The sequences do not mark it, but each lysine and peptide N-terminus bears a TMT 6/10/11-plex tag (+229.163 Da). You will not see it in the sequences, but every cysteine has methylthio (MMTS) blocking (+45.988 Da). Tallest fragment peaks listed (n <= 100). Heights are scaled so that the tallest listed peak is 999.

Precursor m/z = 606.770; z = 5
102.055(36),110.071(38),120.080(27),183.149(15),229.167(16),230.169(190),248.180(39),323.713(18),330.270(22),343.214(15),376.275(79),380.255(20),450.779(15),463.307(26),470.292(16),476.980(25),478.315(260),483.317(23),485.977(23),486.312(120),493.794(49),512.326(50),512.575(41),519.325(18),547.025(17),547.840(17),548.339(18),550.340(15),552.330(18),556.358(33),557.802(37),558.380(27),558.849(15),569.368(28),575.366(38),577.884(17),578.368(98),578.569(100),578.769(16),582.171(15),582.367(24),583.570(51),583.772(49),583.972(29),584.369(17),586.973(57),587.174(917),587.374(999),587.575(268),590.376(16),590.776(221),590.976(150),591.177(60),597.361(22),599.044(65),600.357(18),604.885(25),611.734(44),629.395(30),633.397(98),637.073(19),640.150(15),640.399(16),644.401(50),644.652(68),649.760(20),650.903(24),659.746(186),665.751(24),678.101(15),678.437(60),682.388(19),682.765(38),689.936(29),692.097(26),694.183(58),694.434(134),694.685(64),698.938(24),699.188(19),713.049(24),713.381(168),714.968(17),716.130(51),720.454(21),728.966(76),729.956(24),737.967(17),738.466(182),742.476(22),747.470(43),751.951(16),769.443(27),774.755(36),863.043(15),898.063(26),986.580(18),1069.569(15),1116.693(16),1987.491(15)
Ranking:
1. RTPTTLSIKPLGAIS(ph)PVLNRK (near certain)
Theoretical neutral mass: 3028.8135 Da
Matched intensity: 57%
Cleavages seen: 12 of 20
Protein: PDZ domain-containing protein 8 (Pdzd8, B9EJ80)
Position in protein: 518-538
Taxon: Mus musculus
Precursor neutral mass: 3028.814 Da
Stretches of unproven order: R1-P3, T5-S7, P10-L11, I14-S15, P16-V17, N19-R20
Ions assigned: {"prec-H3PO4(5+) 13C": 587.374, "prec-H3PO4(5+)": 587.174, "prec-H3PO4(5+) 13C2": 587.575, "y6(2+)": 478.315, "intact tag": 230.169, "y12-H3PO4(2+)": 738.466, "b9(3+)": 486.312, "y10-H3PO4(2+)": 633.397, "y1": 376.275, "b9(2+)": 728.966, "b13(3+)": 599.044, "b7(2+)": 493.794, "b12(3+)": 575.366, "b11(3+)": 556.358, "y3-NH3": 629.395, "y11-H3PO4(2+)": 689.936, "y8-H3PO4(2+)": 569.368, "int. SIK": 558.380, "b5-NH3": 769.443, "b13(2+)": 898.063, "y9-H3PO4(2+)": 604.885, "y4-NH3": 742.476, "b9-NH3(2+)": 720.454, "y4(2+)": 380.255, "y10(2+)": 682.388, "b7": 986.580, "y3(2+)": 323.713, "b3": 584.369, "b2-NH3": 470.292, "b4(2+)": 343.214, "b8(2+)": 550.340}

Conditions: The sample was prepared from Mus musculus. Experimental condition: strain: C57BL/6J; material: quadriceps muscle; extract: TiO2 phosphopeptide enrichment (acetyl-lysine flow-through); sex: female; mixed groups: young, aged, aged + Corylin, pooled reference. Proteolysis was carried out with trypsin. Acquisition instrument: Orbitrap Fusion Lumos.